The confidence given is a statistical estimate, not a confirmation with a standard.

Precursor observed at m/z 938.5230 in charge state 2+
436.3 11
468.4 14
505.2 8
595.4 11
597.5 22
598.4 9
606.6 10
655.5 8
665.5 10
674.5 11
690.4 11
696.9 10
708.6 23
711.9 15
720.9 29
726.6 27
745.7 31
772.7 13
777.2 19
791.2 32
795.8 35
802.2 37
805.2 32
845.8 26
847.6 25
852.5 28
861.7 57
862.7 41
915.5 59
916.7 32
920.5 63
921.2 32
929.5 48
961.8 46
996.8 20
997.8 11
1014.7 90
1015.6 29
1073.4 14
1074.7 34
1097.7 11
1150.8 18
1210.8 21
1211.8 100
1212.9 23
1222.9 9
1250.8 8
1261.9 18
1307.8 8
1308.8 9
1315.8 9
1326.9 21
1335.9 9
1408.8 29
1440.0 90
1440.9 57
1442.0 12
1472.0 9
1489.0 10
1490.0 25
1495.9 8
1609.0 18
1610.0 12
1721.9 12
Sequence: VSSIYDHLVK(+8)EESLIK(+8), probability 99%
PTMs: a heavy SILAC label on K10 and a heavy SILAC label on K16
Molecular formula: C72[13C]12H138N16[15N]4O27
Precursor error: -0.5 ppm
Backbone bonds with an ion: 12 of 15
Protein: 6-phosphogluconate dehydrogenase, decarboxylating (NWMN_2201, A0A0H3KID5)
Position in protein: 176-191
Measured neutral mass: 1875.031 Da
Residues the ladder does not order: V1-I4
Fragment assignments:
436.3 11 ?
468.4 14 y4
505.2 8 ?
595.4 11 ?
597.5 22 y5
598.4 9 y5 13C
606.6 10 y10^2
655.5 8 ?
665.5 10 b6
674.5 11 ?
690.4 11 ?
696.9 10 ?
708.6 23 y6-H2O
711.9 15 ?
720.9 29 ?
726.6 27 y6
745.7 31 y12^2
772.7 13 ?
777.2 19 ?
791.2 32 ?
795.8 35 ?
802.2 37 y13^2 or b7
805.2 32 b14^2
845.8 26 ?
847.6 25 ?
852.5 28 ?
861.7 57 b15^2
862.7 41 ?
915.5 59 b8
916.7 32 b8 13C
920.5 63 ?
921.2 32 ?
929.5 48 p-H2O^2
961.8 46 y8
996.8 20 ?
997.8 11 ?
1014.7 90 b9
1015.6 29 b9 13C
1073.4 14 ?
1074.7 34 y9
1097.7 11 ?
1150.8 18 b10
1210.8 21 ?
1211.8 100 y10
1212.9 23 y10 13C
1222.9 9 ?
1250.8 8 ?
1261.9 18 ?
1307.8 8 ?
1308.8 9 y11-H2O
1315.8 9 ?
1326.9 21 y11
1335.9 9 ?
1408.8 29 b12
1440.0 90 ?
1440.9 57 ?
1442.0 12 ?
1472.0 9 y12-H2O
1489.0 10 ?
1490.0 25 y12
1495.9 8 b13
1609.0 18 b14
1610.0 12 b14 13C
1721.9 12 b15

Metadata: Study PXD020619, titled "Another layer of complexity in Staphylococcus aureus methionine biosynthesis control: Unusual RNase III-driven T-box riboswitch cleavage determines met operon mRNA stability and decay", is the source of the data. organism=Staphylococcus aureus subsp. aureus str. Newman. Sample details: strain: Newman; material: cells; medium: chemically defined medium without methionine; treatment: methionine addition after methionine deprivation; dose: 10 mM methionine. Digestion of the proteins employed trypsin. Fragments were measured at unit resolution, so match them within 0.5 m/z.